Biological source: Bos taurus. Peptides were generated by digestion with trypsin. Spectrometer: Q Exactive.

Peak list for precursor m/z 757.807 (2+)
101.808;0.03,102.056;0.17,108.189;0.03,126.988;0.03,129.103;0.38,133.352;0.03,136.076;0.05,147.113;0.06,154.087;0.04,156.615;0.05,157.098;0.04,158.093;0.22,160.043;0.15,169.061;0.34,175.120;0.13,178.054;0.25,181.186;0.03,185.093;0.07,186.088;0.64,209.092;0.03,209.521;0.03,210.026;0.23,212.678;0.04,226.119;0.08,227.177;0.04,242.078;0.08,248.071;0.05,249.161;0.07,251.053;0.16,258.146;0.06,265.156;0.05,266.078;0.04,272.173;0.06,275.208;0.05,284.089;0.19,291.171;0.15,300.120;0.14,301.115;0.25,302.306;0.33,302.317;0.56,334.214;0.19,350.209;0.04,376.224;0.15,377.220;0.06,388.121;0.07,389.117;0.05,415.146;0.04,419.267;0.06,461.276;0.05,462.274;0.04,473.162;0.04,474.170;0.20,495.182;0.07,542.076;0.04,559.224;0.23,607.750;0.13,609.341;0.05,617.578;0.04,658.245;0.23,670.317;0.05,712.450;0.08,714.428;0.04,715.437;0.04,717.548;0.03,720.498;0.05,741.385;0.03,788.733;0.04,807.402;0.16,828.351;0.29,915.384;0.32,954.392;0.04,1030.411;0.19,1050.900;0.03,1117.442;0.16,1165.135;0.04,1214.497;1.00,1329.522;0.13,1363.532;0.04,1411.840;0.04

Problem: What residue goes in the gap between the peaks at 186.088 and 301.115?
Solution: Here the gap is 115.027, a match for aspartate (D) with its residue mass of 115.027.

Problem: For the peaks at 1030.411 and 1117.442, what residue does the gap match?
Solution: The spacing comes out at 87.031. That corresponds to serine (S), residue mass 87.032.

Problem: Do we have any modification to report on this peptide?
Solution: Yes, this peptide carries carbamidomethylation on C11 and carbamidomethylation on C12.

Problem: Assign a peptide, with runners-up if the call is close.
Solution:
#1 NADPSDSGLYC[Carbamidomethyl]C[Carbamidomethyl]R 99%

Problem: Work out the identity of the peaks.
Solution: 175.120 = y1, 495.182 = y3, 658.245 = y4, 828.351 = y6, 915.384 = y7, 1030.411 = y8, 1117.442 = y9, 559.224 = y9++, 1214.497 = y10, 607.750 = y10++, 1329.522 = y11, 186.088 = b2, 301.115 = b3, 169.061 = b2-NH3, 284.089 = b3-NH3, 158.093 = a2, 157.098 = internal PS-CO, 185.093 = internal PS, 258.146 = internal SGL, 300.120 = internal DPS, 415.146 = internal DPSD, 136.076 = Y immonium

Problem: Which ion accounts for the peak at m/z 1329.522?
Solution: m/z 1329.522 is assigned as y11, that is, the last 11 residues (DPSDSGLYCCR), charge 1+.